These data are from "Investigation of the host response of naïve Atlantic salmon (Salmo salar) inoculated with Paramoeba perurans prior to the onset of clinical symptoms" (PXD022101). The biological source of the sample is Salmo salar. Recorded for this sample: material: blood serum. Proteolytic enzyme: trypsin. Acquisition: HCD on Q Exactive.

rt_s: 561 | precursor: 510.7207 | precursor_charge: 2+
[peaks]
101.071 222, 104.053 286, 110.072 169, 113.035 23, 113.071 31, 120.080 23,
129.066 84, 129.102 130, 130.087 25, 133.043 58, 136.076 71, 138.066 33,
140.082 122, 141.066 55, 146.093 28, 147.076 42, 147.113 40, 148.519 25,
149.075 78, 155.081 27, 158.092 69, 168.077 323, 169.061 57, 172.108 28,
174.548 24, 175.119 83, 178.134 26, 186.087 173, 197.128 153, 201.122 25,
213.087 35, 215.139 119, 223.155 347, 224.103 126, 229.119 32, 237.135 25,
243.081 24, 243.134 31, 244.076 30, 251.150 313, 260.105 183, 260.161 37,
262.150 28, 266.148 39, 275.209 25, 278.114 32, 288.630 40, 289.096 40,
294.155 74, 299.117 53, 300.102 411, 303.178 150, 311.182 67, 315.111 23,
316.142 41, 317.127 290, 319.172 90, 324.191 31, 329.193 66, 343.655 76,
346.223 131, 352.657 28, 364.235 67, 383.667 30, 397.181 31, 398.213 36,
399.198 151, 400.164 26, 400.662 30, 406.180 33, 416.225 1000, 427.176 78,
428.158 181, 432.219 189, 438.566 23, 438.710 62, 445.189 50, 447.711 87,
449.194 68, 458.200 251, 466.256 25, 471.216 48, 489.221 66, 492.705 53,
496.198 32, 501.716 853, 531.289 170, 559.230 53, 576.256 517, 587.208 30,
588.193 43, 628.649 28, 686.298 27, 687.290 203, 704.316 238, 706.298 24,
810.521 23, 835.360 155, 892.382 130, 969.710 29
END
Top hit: QGMQC[Carbamidomethyl]PGRS
Confidence: very high
Calculated mass: 1019.4277 Da; Error: -0.8 ppm; Matched intensity: 62%; Cleavages seen: 8 of 8; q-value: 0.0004; Protein match: Venom factor isoform X1 (LOC106592053, A0ABM3DZ83); Residues: 695-703; Protein's organism: Salmo salar; Cleavage: one end was not made by the enzyme; Order not shown by the fragments: none
Ions assigned:
262.150 y2
319.172 y3
416.225 y4
576.256 y5
288.630 y5 2+
704.316 y6
352.657 y6 2+
835.360 y7
892.382 y8
186.087 b2
317.127 b3
445.189 b4
458.200 b8 2+
398.213 y4-H2O
399.198 y4-NH3
559.230 y5-NH3
686.298 y6-H2O
687.290 y6-NH3
343.655 y6-H2O 2+
168.077 b2-H2O
169.061 b2-NH3
299.117 b3-H2O
300.102 b3-NH3
427.176 b4-H2O
428.158 b4-NH3
587.208 b5-H2O
588.193 b5-NH3
449.194 b8-H2O 2+
101.071 a1
158.092 a2
501.716 prec-H2O 2+
155.081 int PG
260.105 int MQ
289.096 int QC[Carbamidomethyl]
311.182 int PGR
315.111 int C[Carbamidomethyl]PG
471.216 int C[Carbamidomethyl]PGR
104.053 immonium M
133.043 immonium C(cam)